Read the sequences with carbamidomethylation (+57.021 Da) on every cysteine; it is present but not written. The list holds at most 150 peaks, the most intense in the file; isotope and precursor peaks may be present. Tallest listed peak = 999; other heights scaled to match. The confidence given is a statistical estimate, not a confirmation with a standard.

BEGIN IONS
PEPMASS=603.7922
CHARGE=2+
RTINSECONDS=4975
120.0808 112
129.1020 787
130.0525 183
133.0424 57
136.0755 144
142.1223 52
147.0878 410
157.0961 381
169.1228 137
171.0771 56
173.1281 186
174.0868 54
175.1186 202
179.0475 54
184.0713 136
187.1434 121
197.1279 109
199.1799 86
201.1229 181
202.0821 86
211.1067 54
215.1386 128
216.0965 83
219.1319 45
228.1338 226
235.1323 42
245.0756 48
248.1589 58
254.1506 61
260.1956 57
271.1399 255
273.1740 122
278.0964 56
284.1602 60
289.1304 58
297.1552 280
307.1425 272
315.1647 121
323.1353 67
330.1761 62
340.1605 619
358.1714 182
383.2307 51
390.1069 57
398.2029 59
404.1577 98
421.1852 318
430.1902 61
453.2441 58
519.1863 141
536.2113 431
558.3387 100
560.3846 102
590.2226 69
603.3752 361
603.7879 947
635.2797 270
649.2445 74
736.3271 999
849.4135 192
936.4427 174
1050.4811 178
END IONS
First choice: [Carbamyl]-INSITVDNCK
Conf.: highly likely
Alternative assignments: nothing close
Theoretical neutral mass: 1205.5710 Da
Mass error: -1.0 ppm
Share of listed intensity explained: 71%
Bond coverage: 8 of 9
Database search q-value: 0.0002
Protein's organism: Homo sapiens
Measured neutral mass: 1205.570 Da
Stretches of unproven order: C9-K10
Marked peaks:
y2 307.1425
y3 421.1852
y4 536.2113
y5 635.2797
y6 736.3271
y7 849.4135
y8 936.4427
y9 1050.4811
b1 157.0961
b2 271.1399
b3 358.1714
y2-18 289.1304
y3-17 404.1577
y4-17 519.1863
b3-18 340.1605
b4-18 453.2441
a1 129.1020
a3 330.1761
prec^2+ 603.7879
int(SI-28) 173.1281
int(NS-28) 174.0868
int(NS-18) 184.0713
int(IT-28) 187.1434
int(IT-18) 197.1279
int(SI) 201.1229
int(NS) 202.0821
int(IT) 215.1386
int(NSI-18) 297.1552
int(NSI) 315.1647
int(DNC) 390.1069
int(TVDN) 430.1902
immonium C(cam) 133.0424

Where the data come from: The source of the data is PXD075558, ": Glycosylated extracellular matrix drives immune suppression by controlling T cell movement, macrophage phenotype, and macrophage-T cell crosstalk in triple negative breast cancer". The sample was obtained from Homo sapiens. Peptides were generated by digestion with trypsin. The measurements were made on Q Exactive.